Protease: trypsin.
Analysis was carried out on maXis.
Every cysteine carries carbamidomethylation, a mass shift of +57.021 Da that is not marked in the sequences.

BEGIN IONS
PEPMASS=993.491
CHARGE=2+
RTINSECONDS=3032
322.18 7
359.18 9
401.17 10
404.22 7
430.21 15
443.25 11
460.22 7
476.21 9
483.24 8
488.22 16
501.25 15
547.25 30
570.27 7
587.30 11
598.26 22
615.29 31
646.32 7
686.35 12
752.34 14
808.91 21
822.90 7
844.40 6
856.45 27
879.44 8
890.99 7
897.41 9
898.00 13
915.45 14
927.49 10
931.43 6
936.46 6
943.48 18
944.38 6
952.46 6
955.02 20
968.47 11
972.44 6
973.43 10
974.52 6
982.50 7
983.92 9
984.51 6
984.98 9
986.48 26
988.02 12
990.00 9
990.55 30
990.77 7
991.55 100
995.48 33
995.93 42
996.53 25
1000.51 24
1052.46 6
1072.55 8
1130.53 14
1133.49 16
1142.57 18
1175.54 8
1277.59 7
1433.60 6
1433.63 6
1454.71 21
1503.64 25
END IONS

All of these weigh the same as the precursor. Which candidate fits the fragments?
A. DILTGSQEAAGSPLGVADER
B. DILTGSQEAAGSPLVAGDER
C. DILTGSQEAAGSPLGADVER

DILTGSQEAAGSPLVAGDER, candidate B. Compare the matched b and y ions: 13 for A, 15 for B and 13 for C.

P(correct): 99%
Ions assigned: y4 (476.21), y5 (547.25), y6 (646.32), y8 (856.45), y9 (943.48), y10 (1000.51), y12 (1142.57), y17++ (822.90), y18++ (879.44), b4 (443.25), b6 (587.30), b8 (844.40), b9 (915.45), b10 (986.48), b12 (1130.53), y3-H2O (401.17), y10-H2O (982.50), b10-H2O (968.47), prec-NH3++ (984.98)